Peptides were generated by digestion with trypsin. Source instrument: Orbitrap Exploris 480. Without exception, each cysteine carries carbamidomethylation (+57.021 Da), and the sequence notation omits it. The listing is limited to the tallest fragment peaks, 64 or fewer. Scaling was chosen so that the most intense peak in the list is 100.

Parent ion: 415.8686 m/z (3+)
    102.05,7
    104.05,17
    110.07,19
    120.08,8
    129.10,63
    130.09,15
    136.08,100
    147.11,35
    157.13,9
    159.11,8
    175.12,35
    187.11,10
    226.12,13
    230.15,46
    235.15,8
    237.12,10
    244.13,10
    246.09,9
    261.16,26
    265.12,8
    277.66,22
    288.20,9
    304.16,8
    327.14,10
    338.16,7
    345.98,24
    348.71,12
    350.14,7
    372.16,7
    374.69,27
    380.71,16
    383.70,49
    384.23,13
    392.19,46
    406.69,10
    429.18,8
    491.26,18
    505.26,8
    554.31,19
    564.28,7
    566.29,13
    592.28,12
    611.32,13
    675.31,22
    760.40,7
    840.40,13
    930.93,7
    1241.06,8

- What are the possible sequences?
    NYKGEYVMNK (prob. 0.99)

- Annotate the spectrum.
  102.05 = imm(E) | 104.05 = imm(M) | 129.10 = y1-18 | 130.09 = y1-17 | 136.08 = imm(Y) | 147.11 = y1 | 244.13 = y2-17 | 261.16 = y2 | 350.14 = internal-GEY | 392.19 = y3 | 491.26 = y4 | 564.28 = a5 | 592.28 = b5 | 840.40 = y7

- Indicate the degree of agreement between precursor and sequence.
  We calculate m/z 415.8693, so the error is -1.6 ppm.

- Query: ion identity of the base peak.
  The peak at m/z 136.08 comes from imm(Y), that is, the immonium ion of tyrosine.

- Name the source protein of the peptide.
  Small ribosomal subunit protein mS45 (MRPS35, P53292), residues 66 to 75.

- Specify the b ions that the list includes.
  b5.